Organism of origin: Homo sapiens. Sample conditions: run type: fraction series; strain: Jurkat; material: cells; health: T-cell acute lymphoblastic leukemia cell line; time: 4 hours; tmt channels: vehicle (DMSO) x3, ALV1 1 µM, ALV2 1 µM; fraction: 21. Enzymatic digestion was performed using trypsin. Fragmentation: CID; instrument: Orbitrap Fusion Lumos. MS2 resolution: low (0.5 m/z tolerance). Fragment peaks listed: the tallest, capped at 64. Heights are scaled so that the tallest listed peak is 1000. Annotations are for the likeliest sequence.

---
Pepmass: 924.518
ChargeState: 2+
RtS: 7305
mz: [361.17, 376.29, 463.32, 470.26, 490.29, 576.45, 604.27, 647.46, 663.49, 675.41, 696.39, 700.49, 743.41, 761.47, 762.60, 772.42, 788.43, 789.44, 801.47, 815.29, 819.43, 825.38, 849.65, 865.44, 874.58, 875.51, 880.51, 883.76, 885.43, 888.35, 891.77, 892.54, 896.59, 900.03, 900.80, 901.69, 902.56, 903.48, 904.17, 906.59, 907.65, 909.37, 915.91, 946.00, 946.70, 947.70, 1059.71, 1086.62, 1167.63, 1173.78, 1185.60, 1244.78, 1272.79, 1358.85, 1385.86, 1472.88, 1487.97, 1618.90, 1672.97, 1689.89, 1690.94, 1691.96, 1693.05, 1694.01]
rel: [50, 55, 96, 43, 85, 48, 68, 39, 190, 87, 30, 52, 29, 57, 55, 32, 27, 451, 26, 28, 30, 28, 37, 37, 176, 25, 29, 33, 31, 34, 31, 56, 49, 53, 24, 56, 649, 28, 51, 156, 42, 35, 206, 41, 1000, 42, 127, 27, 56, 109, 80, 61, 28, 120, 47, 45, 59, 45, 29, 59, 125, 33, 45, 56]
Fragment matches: 376.29 y1, 463.32 y2, 663.49 y4, 762.60 y5, 849.65 y6, 946.70 y7, 1059.71 y8, 1173.78 y9, 1244.78 y10, 1358.85 y11, 1487.97 y12, 361.17 b1, 490.29 b2, 604.27 b3, 675.41 b4, 789.44 b5, 902.56 b6, 1086.62 b8, 1185.60 b9, 1272.79 b10, 1385.86 b11, 1472.88 b12, 772.42 b5-NH3, 885.43 b6-NH3, 1167.63 b9-H2O, 647.46 a4, 761.47 a5, 874.58 a6, 915.91 p-H2O²⁺, 903.48 b6 13C, 947.70 y7 13C
Top hit: (+229.16)-MENANIPSVSLSK(+229.16) [99%]
Monoisotopic mass: 1847.0228 Da | Bond coverage: 12 of 12 | Source protein: Type II inositol 1,4,5-trisphosphate 5-phosphatase (INPP5B, P32019) | Protein positions: 662-674